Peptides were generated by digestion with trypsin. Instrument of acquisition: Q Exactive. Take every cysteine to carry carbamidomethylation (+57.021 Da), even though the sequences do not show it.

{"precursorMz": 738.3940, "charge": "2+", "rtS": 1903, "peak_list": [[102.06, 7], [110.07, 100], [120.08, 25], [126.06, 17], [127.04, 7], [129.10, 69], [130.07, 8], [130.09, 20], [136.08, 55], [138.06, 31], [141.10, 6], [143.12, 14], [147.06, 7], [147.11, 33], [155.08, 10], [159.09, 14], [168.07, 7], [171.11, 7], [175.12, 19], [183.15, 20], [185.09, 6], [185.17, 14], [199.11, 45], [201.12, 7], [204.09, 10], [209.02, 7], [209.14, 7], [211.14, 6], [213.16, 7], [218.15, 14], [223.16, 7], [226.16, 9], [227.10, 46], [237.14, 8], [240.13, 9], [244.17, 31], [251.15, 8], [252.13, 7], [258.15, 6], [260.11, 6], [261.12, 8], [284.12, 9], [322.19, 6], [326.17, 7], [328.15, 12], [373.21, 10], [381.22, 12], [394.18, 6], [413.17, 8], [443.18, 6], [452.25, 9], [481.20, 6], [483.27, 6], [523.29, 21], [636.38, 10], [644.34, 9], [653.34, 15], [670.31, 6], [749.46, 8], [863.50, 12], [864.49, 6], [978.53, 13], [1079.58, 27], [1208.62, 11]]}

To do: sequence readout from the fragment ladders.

Precursor: m/z 738.3940; charge: 2+; neutral mass: 1474.773 Da.

y series, read from the C-terminus, starting from water plus a proton (19.018):
y1 147.11: +128.09 = K
y2 218.15: +71.04 = A
y3 381.22: +163.07 = Y
y4 452.25: +71.03 = A
y5 523.29: +71.04 = A
y6 636.38: +113.09 = L/I
y7 749.46: +113.08 = L/I
y8 863.50: +114.04 = N
y9 978.53: +115.03 = D
y10 1079.58: +101.05 = T
y11 1208.62: +129.04 = E
Going from the last y ion to the whole peptide (MH+): 267.16 = a gap (residues unknown)

So far the sequence reads <267.16>ETDNLLAAYAK, with masses in place of the unread parts. I and L are not distinguished.

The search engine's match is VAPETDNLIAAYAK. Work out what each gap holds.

- VAP: calculated 267.158, observed 267.16
Total: 1474.767 Da calculated, 1474.773 Da from the precursor.

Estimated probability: 0.99
What each peak is: 147.11 = y1, 218.15 = y2, 381.22 = y3, 452.25 = y4, 523.29 = y5, 636.38 = y6, 749.46 = y7, 863.50 = y8, 978.53 = y9, 1079.58 = y10, 1208.62 = y11, 653.34 = y12^2, 171.11 = b2, 129.10 = y1-H2O, 130.09 = y1-NH3, 201.12 = y2-NH3, 644.34 = y12-H2O^2, 143.12 = a2, 328.15 = int PET, 443.18 = int PETD, 670.31 = int PETDNL, 102.06 = imm(E), 136.08 = imm(Y)